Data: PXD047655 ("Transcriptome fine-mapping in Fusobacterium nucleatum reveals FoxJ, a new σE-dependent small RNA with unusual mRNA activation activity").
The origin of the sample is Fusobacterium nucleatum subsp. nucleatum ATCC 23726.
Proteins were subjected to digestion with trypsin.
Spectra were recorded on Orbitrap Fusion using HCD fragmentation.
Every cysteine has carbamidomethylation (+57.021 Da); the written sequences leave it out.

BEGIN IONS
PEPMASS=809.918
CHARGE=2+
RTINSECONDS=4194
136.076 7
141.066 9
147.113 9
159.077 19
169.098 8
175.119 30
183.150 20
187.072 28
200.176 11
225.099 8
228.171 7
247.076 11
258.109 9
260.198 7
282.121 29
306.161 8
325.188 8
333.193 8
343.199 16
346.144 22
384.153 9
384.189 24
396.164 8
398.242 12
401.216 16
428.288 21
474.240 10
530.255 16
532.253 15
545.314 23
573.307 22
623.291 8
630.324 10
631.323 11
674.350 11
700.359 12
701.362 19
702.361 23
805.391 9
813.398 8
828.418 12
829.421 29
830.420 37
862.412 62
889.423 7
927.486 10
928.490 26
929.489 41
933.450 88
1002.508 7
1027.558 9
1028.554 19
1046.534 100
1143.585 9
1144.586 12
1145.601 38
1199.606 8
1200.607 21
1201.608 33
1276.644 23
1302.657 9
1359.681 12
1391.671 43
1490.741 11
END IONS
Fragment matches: y1 +R 175.119, y3 +PE 401.216, y6 +TAT 674.350, y7 +M 805.391, y8 +G 862.412, y9 +A 933.450, y11 +VI 1145.601, y12 +M 1276.644, y13 +D 1391.671, y14 +V 1490.741, b2 +KV 228.171, b3 +D 343.199, b4 +M 474.240, b5 +V 573.307, b10 1046.534, y3-NH3 384.189, b3-H2O 325.188, b9-H2O 927.486, b12-H2O 1200.607, b12-NH3 1201.608, a2 200.176, a5 545.314, int DM 247.076, int VDM 346.144
Best candidate: KVDMVIAGMTATPER (very high)
Chemical formula: C68H119N19O22S2 | Monoisotopic mass: 1617.8218 Da | Intensity explained: 53% | Backbone bonds with an ion: 12 of 14 | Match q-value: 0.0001 | Stretches of unproven order: A11-T12, P13-E14